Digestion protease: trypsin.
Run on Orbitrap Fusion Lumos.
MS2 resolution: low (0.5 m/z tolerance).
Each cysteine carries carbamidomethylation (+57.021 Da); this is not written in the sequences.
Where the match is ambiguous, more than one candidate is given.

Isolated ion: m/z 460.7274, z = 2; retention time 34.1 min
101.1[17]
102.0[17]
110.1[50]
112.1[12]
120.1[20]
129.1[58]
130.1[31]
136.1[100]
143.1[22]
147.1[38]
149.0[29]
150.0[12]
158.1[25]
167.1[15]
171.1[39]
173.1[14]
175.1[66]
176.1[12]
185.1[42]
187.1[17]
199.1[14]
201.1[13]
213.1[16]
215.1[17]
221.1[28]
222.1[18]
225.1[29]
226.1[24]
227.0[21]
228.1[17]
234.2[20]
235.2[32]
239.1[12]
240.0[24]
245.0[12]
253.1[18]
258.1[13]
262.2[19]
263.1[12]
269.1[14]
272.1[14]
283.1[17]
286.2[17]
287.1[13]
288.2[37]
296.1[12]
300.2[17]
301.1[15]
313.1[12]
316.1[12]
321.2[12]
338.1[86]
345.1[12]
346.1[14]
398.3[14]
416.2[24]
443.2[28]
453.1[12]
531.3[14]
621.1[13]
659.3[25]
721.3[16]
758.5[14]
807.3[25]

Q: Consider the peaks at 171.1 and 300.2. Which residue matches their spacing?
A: The two peaks differ by 129.1; this matches glutamate (E), residue mass 129.0.

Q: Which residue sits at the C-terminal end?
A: R, arginine.

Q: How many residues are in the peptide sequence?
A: 8 residues.

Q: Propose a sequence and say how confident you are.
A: LGEAPDYR
How sure: 0.99

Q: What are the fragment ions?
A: 136.1: immonium Y, 143.1: a2, 158.1: y1-NH3, 171.1: b2, 175.1: y1, 272.1: a3, 300.2: b3, 321.2: y2-NH3, 338.1: y2, 453.1: y3, 621.1: y5, 807.3: y7

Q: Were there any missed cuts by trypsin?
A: No missed cleavages.

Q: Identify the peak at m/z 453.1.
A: The ion y3 accounts for m/z 453.1: the last 3 residues (DYR), charge 1+.